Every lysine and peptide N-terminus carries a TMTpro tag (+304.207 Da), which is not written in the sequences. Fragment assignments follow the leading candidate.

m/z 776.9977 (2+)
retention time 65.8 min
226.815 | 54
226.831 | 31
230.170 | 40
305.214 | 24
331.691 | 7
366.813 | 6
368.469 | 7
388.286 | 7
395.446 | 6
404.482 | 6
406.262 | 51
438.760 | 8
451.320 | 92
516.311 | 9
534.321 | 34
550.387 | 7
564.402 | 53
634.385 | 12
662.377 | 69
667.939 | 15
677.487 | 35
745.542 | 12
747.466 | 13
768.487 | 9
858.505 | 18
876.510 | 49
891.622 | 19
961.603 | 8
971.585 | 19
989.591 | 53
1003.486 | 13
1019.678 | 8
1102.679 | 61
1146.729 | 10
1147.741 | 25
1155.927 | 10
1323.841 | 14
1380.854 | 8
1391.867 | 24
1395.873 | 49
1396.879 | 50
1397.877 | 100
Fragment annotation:
- 451.320: y1 +K
- 564.402: y2 +I
- 677.487: y3 +L
- 891.622: y5 +IT
- 1019.678: y6 +Q
- 1147.741: y7 +Q
- 406.262: b1 +T
- 534.321: b2 +Q
- 662.377: b3 +Q
- 876.510: b5 +IT
- 989.591: b6 +L
- 1102.679: b7 +I
- 516.311: b2-H2O
- 858.505: b5-H2O
- 971.585: b6-H2O
- 634.385: a3
- 961.603: a6
- 768.487: parent-NH3^2
- 305.214: intact tag
Best match: TQQITLIK (99%)
Elemental formula: C58[13C]14H127N13[15N]4O19
Calculated monoisotopic mass: 1551.9845 Da
Precursor error: -2.4 ppm
Explained intensity: 56%
Cleavages seen: 6 of 7
Observed mass: 1551.981 Da
Residues whose order the peaks leave open: I4-T5

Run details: Proteins were subjected to digestion with trypsin. Spectra were acquired on Orbitrap Fusion Lumos.